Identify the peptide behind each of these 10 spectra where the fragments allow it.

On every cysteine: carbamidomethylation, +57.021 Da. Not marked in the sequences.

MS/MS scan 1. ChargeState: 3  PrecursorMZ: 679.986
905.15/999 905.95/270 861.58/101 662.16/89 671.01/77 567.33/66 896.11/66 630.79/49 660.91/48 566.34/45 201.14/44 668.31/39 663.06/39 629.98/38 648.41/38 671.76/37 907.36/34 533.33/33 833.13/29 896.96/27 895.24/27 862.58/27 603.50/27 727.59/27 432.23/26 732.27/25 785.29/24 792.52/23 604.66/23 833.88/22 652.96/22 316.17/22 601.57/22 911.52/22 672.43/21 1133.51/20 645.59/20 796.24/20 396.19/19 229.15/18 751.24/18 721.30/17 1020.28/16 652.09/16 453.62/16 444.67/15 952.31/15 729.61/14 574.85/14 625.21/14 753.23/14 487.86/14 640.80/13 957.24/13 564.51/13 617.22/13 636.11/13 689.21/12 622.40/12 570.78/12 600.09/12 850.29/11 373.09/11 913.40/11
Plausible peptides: {"DISGGEHPLPDQEEVSAEK with an M+1 precursor": 0.99}
Bonds covered: 5 of 18
Source protein: Uncharacterized protein (KP509_34G055000, A0A8T2QK62)
Location: 9853-9871
Species: Ceratopteris richardii
Annotation:
m/z 533.33: y5
m/z 662.16: y6
m/z 566.34: y10^2+
m/z 861.58: y16^2+
m/z 905.15: y17^2+
m/z 316.17: b3
m/z 663.06: y6 13C

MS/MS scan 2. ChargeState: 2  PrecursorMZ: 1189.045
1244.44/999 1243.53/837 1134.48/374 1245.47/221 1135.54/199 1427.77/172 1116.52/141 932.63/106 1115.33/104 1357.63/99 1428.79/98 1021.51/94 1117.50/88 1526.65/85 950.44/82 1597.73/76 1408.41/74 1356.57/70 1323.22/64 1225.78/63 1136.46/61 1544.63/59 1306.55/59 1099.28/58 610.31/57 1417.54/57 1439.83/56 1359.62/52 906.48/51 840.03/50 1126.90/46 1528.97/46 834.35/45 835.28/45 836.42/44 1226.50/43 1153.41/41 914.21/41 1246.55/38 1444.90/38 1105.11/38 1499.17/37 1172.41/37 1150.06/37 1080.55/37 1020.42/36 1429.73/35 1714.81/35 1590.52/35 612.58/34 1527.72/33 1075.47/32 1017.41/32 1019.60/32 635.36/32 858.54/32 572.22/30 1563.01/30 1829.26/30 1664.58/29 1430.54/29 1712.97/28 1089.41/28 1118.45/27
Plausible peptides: {"GGSQGYDN(deam)AVAIPAGGAGDEEELAK": 0.65, "GGSQ(deam)GYDNAVAIPAGGAGDEEELAK": 0.20, "none of these": 0.15}
Localization is not certain.
Source protein: 33 kDa subunit of oxygen evolving system of photosystem II (KP509_13G017600, A0A8T2TH01)
Location: 246-270
Species: Ceratopteris richardii
Annotation under the best match:
m/z 1075.47: y11
m/z 1243.53: y13
m/z 1356.57: y14
m/z 1427.77: y15
m/z 1597.73: y17
m/z 950.44: b10
m/z 1021.51: b11
m/z 1134.48: b12
m/z 1359.62: b15
m/z 1544.63: b18
m/z 572.22: y5-NH3
m/z 1226.50: y13-NH3
m/z 834.35: b9-NH3
m/z 1116.52: b12-H2O
m/z 1526.65: y16 or b18-H2O
m/z 1117.50: b12-H2O 13C
m/z 1135.54: b12 13C
m/z 1428.79: y15 13C

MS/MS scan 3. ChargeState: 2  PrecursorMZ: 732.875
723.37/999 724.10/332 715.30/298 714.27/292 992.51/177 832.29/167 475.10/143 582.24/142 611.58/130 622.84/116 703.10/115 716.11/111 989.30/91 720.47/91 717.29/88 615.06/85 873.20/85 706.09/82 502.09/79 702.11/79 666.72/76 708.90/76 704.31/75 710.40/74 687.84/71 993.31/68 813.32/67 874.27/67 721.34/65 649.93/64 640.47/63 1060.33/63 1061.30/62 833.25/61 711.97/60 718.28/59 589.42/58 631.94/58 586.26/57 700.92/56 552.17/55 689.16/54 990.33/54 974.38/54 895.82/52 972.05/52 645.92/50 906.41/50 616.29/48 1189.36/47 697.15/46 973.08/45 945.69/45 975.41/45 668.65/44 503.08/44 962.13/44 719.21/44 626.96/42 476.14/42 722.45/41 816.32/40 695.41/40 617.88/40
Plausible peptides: {"QFQDLEEVSIQK with an M+1 precursor": 0.98}
Bonds covered: 5 of 11
Source protein: Uncharacterized protein (KP509_07G056200, A0A8T2UF46)
Location: 59-70
Species: Ceratopteris richardii
Annotation:
m/z 475.10: y4
m/z 703.10: y6
m/z 832.29: y7
m/z 1060.33: y9
m/z 989.30: b8
m/z 1189.36: b10
m/z 502.09: b4-NH3
m/z 615.06: b5-NH3
m/z 873.20: b7-NH3
m/z 723.37: p-H2O^2+
m/z 724.10: p-NH3^2+
m/z 476.14: y4 13C
m/z 833.25: y7 13C
m/z 990.33: b8 13C

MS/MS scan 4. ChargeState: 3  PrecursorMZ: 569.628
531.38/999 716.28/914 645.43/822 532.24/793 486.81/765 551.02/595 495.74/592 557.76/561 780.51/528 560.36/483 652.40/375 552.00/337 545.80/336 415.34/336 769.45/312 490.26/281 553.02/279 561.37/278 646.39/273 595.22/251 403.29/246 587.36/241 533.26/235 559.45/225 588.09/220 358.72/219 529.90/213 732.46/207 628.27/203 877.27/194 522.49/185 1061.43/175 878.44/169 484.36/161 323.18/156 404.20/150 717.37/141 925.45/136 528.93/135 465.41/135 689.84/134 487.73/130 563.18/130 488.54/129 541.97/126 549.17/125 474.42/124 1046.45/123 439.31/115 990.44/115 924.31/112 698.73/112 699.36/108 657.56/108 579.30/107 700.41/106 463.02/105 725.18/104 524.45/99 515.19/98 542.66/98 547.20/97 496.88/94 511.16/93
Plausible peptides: {"KPEYEETLALEQQK with an M+1 precursor": 0.99}
Bonds covered: 7 of 13
Source protein: Uncharacterized protein (KP509_34G055000, A0A8T2QK62)
Species: Ceratopteris richardii
Annotation:
m/z 403.29: y3
m/z 645.43: y5
m/z 415.34: y7^2+
m/z 595.22: y10^2+
m/z 877.27: b7
m/z 439.31: b7^2+
m/z 990.44: b8
m/z 495.74: b8^2+
m/z 1061.43: b9
m/z 531.38: b9^2+
m/z 588.09: b10^2+
m/z 652.40: b11^2+
m/z 780.51: b13^2+
m/z 699.36: y6-NH3
m/z 486.81: b8-H2O^2+
m/z 716.28: y6 or b12^2+
m/z 646.39: y5 13C

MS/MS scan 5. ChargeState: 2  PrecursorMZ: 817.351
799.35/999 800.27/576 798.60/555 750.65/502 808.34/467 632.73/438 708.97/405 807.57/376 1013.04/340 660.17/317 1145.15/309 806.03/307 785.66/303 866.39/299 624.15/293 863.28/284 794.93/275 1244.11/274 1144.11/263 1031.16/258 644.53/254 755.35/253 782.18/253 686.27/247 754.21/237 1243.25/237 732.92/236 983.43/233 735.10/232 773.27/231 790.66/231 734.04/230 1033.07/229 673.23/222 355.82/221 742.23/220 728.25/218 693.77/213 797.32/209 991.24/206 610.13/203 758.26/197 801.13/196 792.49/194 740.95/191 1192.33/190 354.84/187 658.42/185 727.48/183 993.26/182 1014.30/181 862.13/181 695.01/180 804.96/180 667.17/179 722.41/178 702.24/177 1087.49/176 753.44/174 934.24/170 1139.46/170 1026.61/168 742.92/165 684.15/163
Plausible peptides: {"M(ox)LEVMDWGEYESK with an M+1 precursor": 0.25, "none of these": 0.75}
Annotation:
m/z 807.57: p-H2O^2+

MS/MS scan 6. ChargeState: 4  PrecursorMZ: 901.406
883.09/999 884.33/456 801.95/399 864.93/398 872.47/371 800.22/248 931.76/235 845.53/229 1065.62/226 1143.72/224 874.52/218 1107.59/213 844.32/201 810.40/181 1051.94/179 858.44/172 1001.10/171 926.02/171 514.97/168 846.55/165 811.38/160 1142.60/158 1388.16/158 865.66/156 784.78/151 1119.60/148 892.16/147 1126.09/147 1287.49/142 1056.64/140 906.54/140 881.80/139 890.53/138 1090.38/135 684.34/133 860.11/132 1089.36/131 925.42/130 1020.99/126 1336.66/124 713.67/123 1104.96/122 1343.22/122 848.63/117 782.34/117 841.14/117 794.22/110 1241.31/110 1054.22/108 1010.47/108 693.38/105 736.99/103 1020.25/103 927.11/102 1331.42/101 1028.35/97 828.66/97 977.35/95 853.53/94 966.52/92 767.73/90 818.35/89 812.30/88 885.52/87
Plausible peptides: {"DISEVEHPEGNQHELSADDLQTETNEHSLGDR with an M+1 precursor": 0.85, "none of these": 0.15}
Bonds covered: 6 of 31
Source protein: Uncharacterized protein (KP509_34G055000, A0A8T2QK62)
Location: 2529-2560
Species: Ceratopteris richardii
Annotation:
m/z 684.34: y6
m/z 1028.35: y9
m/z 514.97: y9^2+
m/z 1001.10: y18^2+
m/z 1065.62: y19^2+
m/z 810.40: b7
m/z 736.99: b13^2+
m/z 1051.94: b19^2+
m/z 1287.49: b23^2+
m/z 1010.47: y9-H2O
m/z 782.34: b21^3+ or a7

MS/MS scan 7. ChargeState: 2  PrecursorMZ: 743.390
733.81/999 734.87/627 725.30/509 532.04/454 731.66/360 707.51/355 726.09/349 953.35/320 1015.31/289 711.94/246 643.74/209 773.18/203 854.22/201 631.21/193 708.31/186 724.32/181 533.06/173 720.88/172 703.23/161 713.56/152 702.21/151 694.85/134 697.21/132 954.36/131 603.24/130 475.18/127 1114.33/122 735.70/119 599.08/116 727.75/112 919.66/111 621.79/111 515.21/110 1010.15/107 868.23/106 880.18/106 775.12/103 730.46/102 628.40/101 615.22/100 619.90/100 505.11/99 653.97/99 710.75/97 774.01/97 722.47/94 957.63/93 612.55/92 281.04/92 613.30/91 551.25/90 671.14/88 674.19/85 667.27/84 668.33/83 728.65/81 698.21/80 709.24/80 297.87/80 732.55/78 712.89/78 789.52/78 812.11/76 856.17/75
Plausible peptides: {"IEQVELAAVGNGER with an M+1 precursor": 0.99}
Bonds covered: 9 of 13
Source protein: Uncharacterized protein (KP509_37G060700, A0A8T2Q9V6)
Location: 671-684
Species: Ceratopteris richardii
Annotation:
m/z 475.18: y4
m/z 532.04: y5
m/z 631.21: y6
m/z 702.21: y7
m/z 773.18: y8
m/z 1015.31: y10
m/z 1114.33: y11
m/z 621.79: y12^2+
m/z 599.08: b5
m/z 854.22: b8
m/z 953.35: b9
m/z 733.81: p-H2O^2+
m/z 533.06: y5 13C
m/z 774.01: y8 13C
m/z 954.36: b9 13C

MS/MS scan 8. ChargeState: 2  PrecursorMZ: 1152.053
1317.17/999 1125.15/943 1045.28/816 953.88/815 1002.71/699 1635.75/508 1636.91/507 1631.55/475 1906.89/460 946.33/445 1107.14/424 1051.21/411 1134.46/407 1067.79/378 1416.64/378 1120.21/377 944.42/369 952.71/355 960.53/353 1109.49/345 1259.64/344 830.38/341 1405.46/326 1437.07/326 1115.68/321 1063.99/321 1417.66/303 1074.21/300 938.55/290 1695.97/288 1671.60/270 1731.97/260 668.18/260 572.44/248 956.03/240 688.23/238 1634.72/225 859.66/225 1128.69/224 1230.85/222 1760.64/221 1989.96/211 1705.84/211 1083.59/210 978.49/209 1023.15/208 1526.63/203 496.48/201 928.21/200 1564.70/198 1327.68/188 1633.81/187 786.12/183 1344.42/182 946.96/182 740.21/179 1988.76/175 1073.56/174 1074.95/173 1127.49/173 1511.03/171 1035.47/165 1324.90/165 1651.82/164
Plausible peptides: {"LGINPIMM(ox)SAGELESGN(deam)AGEPAK": 0.55, "LGINPIM(ox)MSAGELESGN(deam)AGEPAK": 0.05, "none of these": 0.40}
Localization is not certain.
Annotation under the best match:
m/z 572.44: y6
m/z 960.53: y10
m/z 1073.56: y11
m/z 1259.64: y13
m/z 1417.66: y15
m/z 1564.70: y16
m/z 1695.97: y17
m/z 953.88: y19^2+
m/z 1731.97: b17
m/z 1988.76: b20
m/z 1083.59: b11-H2O

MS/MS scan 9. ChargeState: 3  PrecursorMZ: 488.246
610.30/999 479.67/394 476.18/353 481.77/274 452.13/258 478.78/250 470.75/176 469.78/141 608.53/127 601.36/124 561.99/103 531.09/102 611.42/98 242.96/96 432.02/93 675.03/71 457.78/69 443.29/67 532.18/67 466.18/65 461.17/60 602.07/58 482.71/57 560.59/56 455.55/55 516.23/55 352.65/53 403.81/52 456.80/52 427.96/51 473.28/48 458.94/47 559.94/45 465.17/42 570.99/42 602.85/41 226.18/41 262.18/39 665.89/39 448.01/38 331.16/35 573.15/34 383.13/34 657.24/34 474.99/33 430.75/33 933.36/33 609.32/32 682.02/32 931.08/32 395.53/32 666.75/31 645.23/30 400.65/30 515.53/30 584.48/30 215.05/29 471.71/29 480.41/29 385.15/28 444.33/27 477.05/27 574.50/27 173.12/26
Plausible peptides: {"LETGDKDTAVQER with an M+1 precursor": 0.99}
Bonds covered: 4 of 12
Source protein: Uncharacterized protein (KP509_02G017700, A0A8T2V3P0)
Location: 238-250
Species: Ceratopteris richardii
Annotation:
m/z 432.02: y3
m/z 531.09: y4
m/z 602.07: y5
m/z 610.30: y11^2+
m/z 242.96: b2
m/z 466.18: b9^2+
m/z 601.36: y11-H2O^2+
m/z 215.05: a2
m/z 481.77: p-H2O^3+

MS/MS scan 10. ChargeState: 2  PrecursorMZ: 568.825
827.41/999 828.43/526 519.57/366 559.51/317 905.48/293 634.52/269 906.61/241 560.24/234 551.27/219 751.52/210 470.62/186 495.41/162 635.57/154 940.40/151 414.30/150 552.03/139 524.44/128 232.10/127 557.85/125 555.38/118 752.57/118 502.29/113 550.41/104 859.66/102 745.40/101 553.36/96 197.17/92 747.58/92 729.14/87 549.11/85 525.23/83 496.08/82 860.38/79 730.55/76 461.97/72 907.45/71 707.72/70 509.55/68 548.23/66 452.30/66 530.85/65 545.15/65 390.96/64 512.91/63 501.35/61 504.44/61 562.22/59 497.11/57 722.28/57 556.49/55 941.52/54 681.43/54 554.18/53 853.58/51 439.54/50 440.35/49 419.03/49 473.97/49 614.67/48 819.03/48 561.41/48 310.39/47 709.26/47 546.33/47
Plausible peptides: {"VPIPGNVLN(deam)GR": 0.90, "VPIPGN(deam)VLNGR": 0.05}
Localization is not certain.
Bonds covered: 4 of 10
Source protein: Catalase (KP509_22G053600, A0A8T2S690)
Location: 406-416
Species: Ceratopteris richardii
Annotation under the best match:
m/z 232.10: y2
m/z 827.41: y8
m/z 414.30: y8^2+
m/z 940.40: y9
m/z 519.57: y10^2+
m/z 197.17: b2
m/z 905.48: b9
m/z 828.43: y8 13C
m/z 941.52: y9 13C

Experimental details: Sample from Ceratopteris richardii. Cleavage enzyme: trypsin. Instrument used: Orbitrap Fusion. Fragments were measured at unit resolution, so match them within 0.5 m/z.